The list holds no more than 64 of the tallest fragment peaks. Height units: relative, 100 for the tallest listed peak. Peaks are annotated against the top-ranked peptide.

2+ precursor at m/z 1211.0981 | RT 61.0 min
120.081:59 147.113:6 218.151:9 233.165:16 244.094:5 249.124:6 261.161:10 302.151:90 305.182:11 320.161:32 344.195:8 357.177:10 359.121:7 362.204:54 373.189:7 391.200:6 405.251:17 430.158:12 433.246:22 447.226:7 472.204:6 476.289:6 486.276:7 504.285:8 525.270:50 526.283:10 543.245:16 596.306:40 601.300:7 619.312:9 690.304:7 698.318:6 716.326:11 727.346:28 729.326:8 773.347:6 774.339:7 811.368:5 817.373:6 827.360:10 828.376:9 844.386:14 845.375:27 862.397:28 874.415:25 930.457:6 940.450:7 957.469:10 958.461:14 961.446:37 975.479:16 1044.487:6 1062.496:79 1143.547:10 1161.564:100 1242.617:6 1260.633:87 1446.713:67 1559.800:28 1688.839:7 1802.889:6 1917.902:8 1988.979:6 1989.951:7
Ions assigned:
mz,ion
1161.56,b10
302.15,b3-H2O
1260.63,b11
1062.50,y10
1446.71,y13
120.08,F immonium
362.20,y4
525.27,y5
596.31,y6
961.45,y9
320.16,b3
1559.80,y14
727.35,y7
862.40,b8
845.38,b8-NH3
874.42,y8
433.25,b4
405.25,a4
233.17,internal FI-CO
975.48,b9
844.39,b8-H2O
958.46,b9-NH3
430.16,internal ADNE
716.33,b7-NH3
305.18,y3
957.47,b9-H2O
1143.55,b10-H2O
357.18,internal NEL
261.16,internal FI
619.31,b6
218.15,y2
504.29,b5
1917.90,y17
344.20,y4-H2O
486.28,b5-H2O
1688.84,y15
359.12,internal DNE
447.23,internal FIAD
601.30,b6-H2O
472.20,internal DNEL
1242.62,b11-H2O
147.11,y1
1802.89,y16
476.29,a5
1044.49,y10-H2O
249.12,internal TF
244.09,internal NE
Ranking: {"ATFIADNELWVVTSFMAYGSAK": 0.99}
Monoisotopic mass: 2420.1722 Da | Error: +3.9 ppm | Intensity explained: 90% | Bond coverage: 19 of 21 | Source protein: STE20-related kinase adapter protein alpha (STRADA, Q7RTN6) | Position in protein: 135-156 | Taxon: Homo sapiens | Measured neutral mass: 2420.182 Da

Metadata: Origin (species): Homo sapiens. For digestion, trypsin was used. The method of fragmentation was HCD.